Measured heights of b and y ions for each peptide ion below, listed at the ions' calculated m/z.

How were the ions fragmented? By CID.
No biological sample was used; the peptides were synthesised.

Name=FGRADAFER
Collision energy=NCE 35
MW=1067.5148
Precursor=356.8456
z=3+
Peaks
175.119 (4) y1+
216.621 (1) b4++
226.119 (13) y3++
261.637 (3) y4++
274.135 (17) b5++
304.162 (25) y2+
309.653 (6) b6++
361.198 (2) b3+
383.188 (1) b7++
432.235 (2) b4+
432.720 (8) y7++
451.230 (22) y3+
461.230 (100) y8++
522.267 (9) y4+
547.262 (5) b5+
618.299 (9) b6+
//

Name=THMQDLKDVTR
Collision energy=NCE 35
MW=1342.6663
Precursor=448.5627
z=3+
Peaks
175.119 (1) y1+
239.114 (11) b2+
276.167 (2) y2+
309.682 (6) y5++
366.224 (100) y6++
370.154 (3) b3+
375.235 (8) y3+
423.738 (1) y7++
485.227 (2) b8++
487.767 (2) y8++
490.262 (31) y4+
553.287 (39) y9++
613.240 (43) b5+
618.357 (4) y5+
621.817 (2) y10++
726.324 (5) b6+
731.441 (2) y6+
846.468 (1) y7+
//

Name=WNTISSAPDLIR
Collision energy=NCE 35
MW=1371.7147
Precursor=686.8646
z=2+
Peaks
288.203 (2) y2+
301.130 (17) b2+
342.706 (1) y6++
401.287 (9) y3+
402.177 (15) b3+
515.261 (10) b4+
516.314 (7) y4+
536.803 (3) y10++
593.825 (3) y11++
602.293 (11) b5+
613.367 (65) y5+
760.362 (8) b7+
771.436 (43) y7+
857.415 (1) b8+
858.468 (100) y8+
971.552 (26) y9+
972.442 (14) b9+
1072.600 (34) y10+
1085.526 (2) b10+
1186.643 (3) y11+
1198.610 (4) b11+
//

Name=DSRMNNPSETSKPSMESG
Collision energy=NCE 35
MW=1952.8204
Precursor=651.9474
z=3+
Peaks
292.114 (1) y3+
359.167 (1) b3+
368.171 (1) y7++
408.177 (1) b7++
411.687 (1) y8++
423.154 (1) y4+
451.693 (11) b8++
462.211 (3) y9++
490.208 (5) b4+
516.214 (12) b9++
526.732 (2) y10++
566.738 (23) b10++
570.248 (2) y11++
604.251 (3) b5+
607.239 (25) y6+
610.254 (9) b11++
618.774 (6) y12++
674.302 (28) b12++
675.796 (4) y13++
718.294 (13) b6+
735.334 (5) y7+
766.344 (4) b14++
798.337 (2) y15++
815.346 (2) b7+
822.366 (7) y8+
831.864 (23) b15++
876.388 (2) y16++
896.385 (100) b16++
902.378 (3) b8+
923.414 (10) y9+
1031.421 (5) b9+
1052.456 (4) y10+
1132.469 (1) b10+
1219.501 (4) b11+
//

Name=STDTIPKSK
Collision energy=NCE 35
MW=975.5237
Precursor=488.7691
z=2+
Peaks
147.113 (2) y1+
189.087 (11) b2+
234.145 (4) y2+
304.114 (5) b3+
337.216 (1) y6++
362.240 (2) y3+
372.200 (2) b7++
394.729 (26) y7++
405.162 (17) b4+
445.253 (15) y8++
459.293 (100) y4+
518.246 (8) b5+
572.377 (15) y5+
673.424 (22) y6+
788.451 (38) y7+
830.425 (5) b8+
//

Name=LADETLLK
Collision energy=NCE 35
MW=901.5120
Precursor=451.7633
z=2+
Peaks
147.113 (2) y1+
185.128 (26) b2+
260.197 (3) y2+
300.155 (4) b3+
373.281 (3) y3+
429.198 (5) b4+
474.329 (4) y4+
603.371 (6) y5+
643.330 (2) b6+
718.398 (100) y6+
756.414 (4) b7+
789.435 (21) y7+
//

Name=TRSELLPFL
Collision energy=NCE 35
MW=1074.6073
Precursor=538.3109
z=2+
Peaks
279.170 (2) y2+
376.223 (87) y3+
399.229 (9) b7++
472.764 (21) b8++
489.307 (6) y4+
587.315 (7) b5+
700.399 (100) b6+
944.520 (5) b8+
//

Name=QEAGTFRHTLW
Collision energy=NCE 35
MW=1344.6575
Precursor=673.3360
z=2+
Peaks
205.097 (3) y1+
258.108 (4) b2+
318.181 (9) y2+
329.146 (3) b3+
419.229 (3) y3+
464.225 (3) b8++
480.756 (1) y7++
487.215 (1) b5+
509.267 (2) y8++
514.749 (8) b9++
544.785 (16) y9++
556.288 (6) y4+
571.291 (100) b10++
609.307 (3) y10++
634.283 (3) b6+
712.389 (6) y5+
790.384 (4) b7+
859.457 (7) y6+
927.443 (7) b8+
960.505 (3) y7+
1017.526 (8) y8+
1028.491 (6) b9+
1088.564 (12) y9+
1141.575 (2) b10+
//

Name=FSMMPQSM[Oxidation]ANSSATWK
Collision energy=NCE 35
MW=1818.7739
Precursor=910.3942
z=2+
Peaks
333.192 (3) y2+
366.148 (7) b3+
434.240 (4) y3+
497.189 (6) b4+
505.277 (2) y4+
592.309 (3) y5+
594.241 (1) b5+
662.304 (83) y12++
679.341 (7) y6+
722.300 (5) b6+
727.824 (25) y13++
793.384 (15) y7+
809.332 (2) b7+
836.860 (3) y15++
864.421 (12) y8+
956.367 (3) b8+
1011.456 (5) y9+
1027.405 (2) b9+
1098.488 (16) y10+
1141.448 (4) b10+
1226.547 (3) y11+
1228.479 (2) b11+
1315.512 (2) b12+
1323.600 (100) y12+
1386.549 (3) b13+
1454.640 (4) y13+
1487.596 (3) b14+
1673.676 (3) b15+
//

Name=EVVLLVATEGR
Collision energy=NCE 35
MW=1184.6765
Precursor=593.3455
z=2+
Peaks
175.119 (1) y1+
229.118 (7) b2+
232.140 (16) y2+
328.187 (15) b3+
361.183 (31) y3+
429.756 (2) y8++
441.271 (13) b4+
462.231 (69) y4+
479.290 (7) y9++
528.824 (1) y10++
533.268 (100) y5+
554.355 (42) b5+
632.336 (79) y6+
653.423 (40) b6+
724.460 (41) b7+
745.420 (34) y7+
825.508 (18) b8+
858.504 (55) y8+
954.551 (7) b9+
957.573 (16) y9+
1011.572 (7) b10+
//

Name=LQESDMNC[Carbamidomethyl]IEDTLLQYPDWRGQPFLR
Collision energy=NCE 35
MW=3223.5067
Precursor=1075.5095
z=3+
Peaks
371.193 (3) b3+
437.256 (1) y7++
530.296 (36) y8++
532.324 (3) y4+
573.251 (3) b5+
587.809 (1) y9++
636.336 (31) y10++
704.292 (3) b6+
717.867 (58) y11++
781.897 (19) y12++
818.335 (2) b7+
838.439 (20) y13++
894.981 (10) y14++
945.505 (25) y15++
978.366 (2) b8+
1003.018 (15) y16++
1059.585 (15) y8+
1067.539 (6) y17++
1091.450 (1) b9+
1124.081 (20) y18++
1204.097 (12) y19++
1220.492 (3) b10+
1254.562 (2) b20++
1261.118 (41) y20++
1326.639 (26) y21++
1335.519 (3) b11+
1347.102 (1) b22++
1384.152 (23) y22++
1427.668 (52) y23++
1436.567 (1) b12+
1492.189 (100) y24++
1525.705 (2) b25++
1549.651 (3) b13+
1562.786 (2) y12+
1662.735 (2) b14+
1790.794 (5) b15+
1953.857 (4) b16+
//

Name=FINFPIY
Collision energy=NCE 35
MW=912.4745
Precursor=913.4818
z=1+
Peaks
261.160 (1) b2+
295.165 (2) y2+
375.203 (35) b3+
392.218 (100) y3+
522.271 (76) b4+
539.286 (32) y4+
619.324 (20) b5+
653.329 (19) y5+
732.408 (63) b6+
766.413 (1) y6+
//